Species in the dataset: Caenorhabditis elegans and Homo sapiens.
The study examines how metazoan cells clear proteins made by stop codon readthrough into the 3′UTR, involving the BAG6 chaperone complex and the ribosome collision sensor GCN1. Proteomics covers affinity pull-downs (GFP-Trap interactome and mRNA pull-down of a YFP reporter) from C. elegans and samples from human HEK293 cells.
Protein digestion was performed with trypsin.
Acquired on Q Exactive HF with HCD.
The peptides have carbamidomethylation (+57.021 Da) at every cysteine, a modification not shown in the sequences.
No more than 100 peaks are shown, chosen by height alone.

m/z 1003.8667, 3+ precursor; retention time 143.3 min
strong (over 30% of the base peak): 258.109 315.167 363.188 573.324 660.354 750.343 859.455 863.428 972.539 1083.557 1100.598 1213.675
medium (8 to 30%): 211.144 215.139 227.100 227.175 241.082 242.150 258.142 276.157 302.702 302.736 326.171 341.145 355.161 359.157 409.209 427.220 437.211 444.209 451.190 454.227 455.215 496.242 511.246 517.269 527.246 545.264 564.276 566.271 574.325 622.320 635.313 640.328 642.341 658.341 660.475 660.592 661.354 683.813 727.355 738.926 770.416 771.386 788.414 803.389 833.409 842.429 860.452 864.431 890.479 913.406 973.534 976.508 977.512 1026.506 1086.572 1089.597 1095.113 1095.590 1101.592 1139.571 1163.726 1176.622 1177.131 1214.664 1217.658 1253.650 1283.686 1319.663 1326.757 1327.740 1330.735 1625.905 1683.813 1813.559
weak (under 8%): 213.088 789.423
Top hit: SVQETLYPSEHIADLLIQLAQSPLSEK
Probability correct: 0.99
Alternative assignments: nothing close
Molecular formula: C134H217N33O45
Calculated mass: 3008.5706 Da
Precursor mass error: +2.5 ppm
Share of listed intensity explained: 69%
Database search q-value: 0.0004
Neutral mass: 3008.578 Da
Residues the ladder does not order: S1-Q3, P8-I12, A13-L15, P23-L24, E26-K27
Peak labels:
m/z 211.144: int PL
m/z 215.139: int TL
m/z 227.175: int LL
m/z 242.150: int IQ
m/z 258.109: int QE
m/z 258.142: y2-H2O
m/z 276.157: y2
m/z 315.167: b3
m/z 341.145: int QET-H2O
m/z 359.157: int QET
m/z 363.188: y3
m/z 427.220: int PLSE
m/z 437.211: int HIAD
m/z 444.209: b4
m/z 451.190: int PSEH
m/z 527.246: b5-H2O
m/z 545.264: b5
m/z 564.276: int PSEHI
m/z 573.324: y5
m/z 574.325: y5 iso1
m/z 635.313: int PSEHIA
m/z 640.328: b6-H2O
m/z 642.341: y6-H2O
m/z 658.341: b6
m/z 660.354: y6
m/z 661.354: y6 iso1
m/z 770.416: y7-H2O
m/z 771.386: y7-NH3
m/z 788.414: y7
m/z 789.423: y7 iso1
m/z 803.389: b7-H2O
m/z 833.409: b15-H2O++
m/z 842.429: b15++
m/z 859.455: y8
m/z 860.452: y8 iso1
m/z 972.539: y9
m/z 973.534: y9 iso1
m/z 1083.557: y10-NH3
m/z 1086.572: y20-NH3++
m/z 1095.113: y20++
m/z 1100.598: y10
m/z 1101.592: y10 iso1
m/z 1176.622: y21++
m/z 1177.131: y21++ iso1
m/z 1213.675: y11
m/z 1283.686: y23++
m/z 1326.757: y12
m/z 1625.905: y15
m/z 1683.813: b15